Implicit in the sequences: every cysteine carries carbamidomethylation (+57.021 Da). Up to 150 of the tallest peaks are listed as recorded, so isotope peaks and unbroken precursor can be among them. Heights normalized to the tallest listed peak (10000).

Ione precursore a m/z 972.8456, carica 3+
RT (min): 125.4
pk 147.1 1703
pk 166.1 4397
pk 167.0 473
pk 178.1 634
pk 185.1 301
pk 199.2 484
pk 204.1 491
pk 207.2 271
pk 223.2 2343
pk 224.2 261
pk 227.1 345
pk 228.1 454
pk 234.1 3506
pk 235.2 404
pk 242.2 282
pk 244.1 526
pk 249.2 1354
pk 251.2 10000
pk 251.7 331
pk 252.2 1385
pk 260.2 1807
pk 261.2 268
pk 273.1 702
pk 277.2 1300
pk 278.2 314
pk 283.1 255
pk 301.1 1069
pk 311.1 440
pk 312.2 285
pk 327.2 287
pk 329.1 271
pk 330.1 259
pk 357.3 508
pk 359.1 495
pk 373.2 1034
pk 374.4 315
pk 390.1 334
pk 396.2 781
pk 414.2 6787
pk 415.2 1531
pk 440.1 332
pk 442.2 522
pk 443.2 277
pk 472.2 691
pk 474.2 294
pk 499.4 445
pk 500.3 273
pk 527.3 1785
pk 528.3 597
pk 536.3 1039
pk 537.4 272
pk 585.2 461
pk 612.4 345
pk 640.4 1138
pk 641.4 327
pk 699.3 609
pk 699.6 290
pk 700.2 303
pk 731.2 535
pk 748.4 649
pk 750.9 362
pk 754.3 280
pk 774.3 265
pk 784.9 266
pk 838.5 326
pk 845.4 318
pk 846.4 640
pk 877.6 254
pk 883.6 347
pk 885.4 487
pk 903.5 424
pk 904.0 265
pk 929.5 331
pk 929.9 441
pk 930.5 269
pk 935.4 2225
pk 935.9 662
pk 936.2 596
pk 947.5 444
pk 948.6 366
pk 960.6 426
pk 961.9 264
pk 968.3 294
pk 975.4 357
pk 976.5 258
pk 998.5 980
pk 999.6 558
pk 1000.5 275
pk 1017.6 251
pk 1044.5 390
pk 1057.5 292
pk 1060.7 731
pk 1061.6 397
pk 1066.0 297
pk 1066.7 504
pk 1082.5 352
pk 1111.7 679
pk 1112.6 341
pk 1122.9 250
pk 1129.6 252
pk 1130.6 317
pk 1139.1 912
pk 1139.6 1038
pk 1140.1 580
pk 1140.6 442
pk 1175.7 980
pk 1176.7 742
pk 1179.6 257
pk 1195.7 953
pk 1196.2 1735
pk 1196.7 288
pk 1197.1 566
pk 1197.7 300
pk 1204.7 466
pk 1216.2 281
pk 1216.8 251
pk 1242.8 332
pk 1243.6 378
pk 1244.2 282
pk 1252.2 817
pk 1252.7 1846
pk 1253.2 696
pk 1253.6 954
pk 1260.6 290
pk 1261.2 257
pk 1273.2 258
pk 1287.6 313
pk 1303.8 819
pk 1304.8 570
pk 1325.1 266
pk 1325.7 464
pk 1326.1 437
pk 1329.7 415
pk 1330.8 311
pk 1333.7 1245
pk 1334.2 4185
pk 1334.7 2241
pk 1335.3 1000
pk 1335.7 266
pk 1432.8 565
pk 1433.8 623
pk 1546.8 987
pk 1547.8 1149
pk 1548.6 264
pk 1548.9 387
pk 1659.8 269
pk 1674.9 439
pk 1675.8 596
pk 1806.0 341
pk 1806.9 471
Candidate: IHYLLNEDIMKNEKDLTFYYLIK (confidence 99%)
Modifications: none; Elemental formula: C137H210N30O38S; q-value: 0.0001; Source protein: Pregnancy zone protein (Pzp, Q61838); Observed mass: 2915.515 Da; Order taken from the database: F18-Y19
Annotation: 251.2 b2+ | 414.2 b3+ | 223.2 a2+ | 935.4 y22+++ | 260.2 y2+ | 527.3 b4+ | 147.1 y1+ | 415.2 b3+ M+1 | 1333.7 y21++ | 1547.8 y12+ M+1 | 640.4 b5+ | 536.3 y4+ | 373.2 y3+ | 1546.8 y12+ | 1175.7 y9+ | 998.5 b8+ | 1195.7 y19++ | 1139.1 y18++ | 1303.8 y10+ | 1252.2 y20++ | 396.2 b3-H2O+ | 1176.7 y9+ M+1 | 1060.7 y8+ | 1111.7 b9+ | 846.4 y6+ | 1433.8 y11+ M+1 | 528.3 b4+ M+1 | 1304.8 y10+ M+1 | 1432.8 y11+ | 999.6 b8+ M+1 | 1806.9 y14+ M+1 | 947.5 y7+ | 1674.9 y13+ | 903.5 y14++ | 1061.6 y8+ M+1 | 1806.0 y14+ | 1112.6 b9+ M+1 | 641.4 b5+ M+1 | 374.4 y3+ M+1 | 242.2 y2-H2O+ | 754.3 b6+ | 537.4 y4+ M+1 | 1017.6 y16++

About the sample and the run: The specimen is from Mus musculus. Enzyme: trypsin. Fragment masses are of low resolution, good to about 0.5 m/z.